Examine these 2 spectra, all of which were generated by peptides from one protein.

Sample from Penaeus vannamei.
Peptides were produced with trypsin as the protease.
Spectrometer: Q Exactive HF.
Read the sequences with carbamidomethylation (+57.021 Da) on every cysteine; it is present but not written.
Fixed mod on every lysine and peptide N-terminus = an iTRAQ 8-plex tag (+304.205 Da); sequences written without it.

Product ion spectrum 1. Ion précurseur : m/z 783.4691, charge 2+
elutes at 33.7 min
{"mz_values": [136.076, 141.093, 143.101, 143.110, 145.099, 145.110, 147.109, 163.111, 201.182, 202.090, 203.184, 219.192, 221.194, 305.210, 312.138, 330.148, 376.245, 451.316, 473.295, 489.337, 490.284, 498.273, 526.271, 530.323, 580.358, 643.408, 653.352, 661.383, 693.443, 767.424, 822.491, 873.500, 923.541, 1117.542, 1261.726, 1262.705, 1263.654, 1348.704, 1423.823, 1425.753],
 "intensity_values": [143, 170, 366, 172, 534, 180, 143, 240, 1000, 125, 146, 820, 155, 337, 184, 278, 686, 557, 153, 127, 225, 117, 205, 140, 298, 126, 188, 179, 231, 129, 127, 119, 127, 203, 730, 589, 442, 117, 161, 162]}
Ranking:
1) PQLTEIEK - 0.99
Peaks accounted for: y1 (451.316), y2 (580.358), y3 (693.443), y4 (822.491), y5 (923.541), b2 (530.323), b3 (643.408), b5 (873.500)

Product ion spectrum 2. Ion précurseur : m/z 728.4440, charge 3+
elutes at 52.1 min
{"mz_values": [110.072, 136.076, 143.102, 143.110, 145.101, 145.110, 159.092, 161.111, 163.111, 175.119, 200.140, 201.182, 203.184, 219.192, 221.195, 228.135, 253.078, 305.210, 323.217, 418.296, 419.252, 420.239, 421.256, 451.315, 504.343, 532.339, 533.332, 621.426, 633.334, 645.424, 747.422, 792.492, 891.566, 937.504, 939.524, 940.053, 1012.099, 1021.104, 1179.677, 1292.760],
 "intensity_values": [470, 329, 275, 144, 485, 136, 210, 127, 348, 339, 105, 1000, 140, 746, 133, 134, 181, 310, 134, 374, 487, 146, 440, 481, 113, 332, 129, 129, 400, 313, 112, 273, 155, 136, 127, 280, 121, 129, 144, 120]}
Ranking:
1) NILFVINKPDVFR - 0.99
Peaks accounted for: y1 (175.119), y3 (421.256), y5 (633.334), y7 (1179.677), y8 (1292.760), b1 (419.252), b2 (532.339), b3 (645.424), b4 (792.492), b5 (891.566), a2 (504.343), tag ion (305.210)

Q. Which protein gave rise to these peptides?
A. Nascent polypeptide-associated complex alpha (C7M84_020412, A0A3R7LXD0).

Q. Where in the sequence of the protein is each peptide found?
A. PQLTEIEK (2-9), NILFVINKPDVFR (90-102).

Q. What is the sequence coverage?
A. They account for 21 of the protein's 148 residues (14%).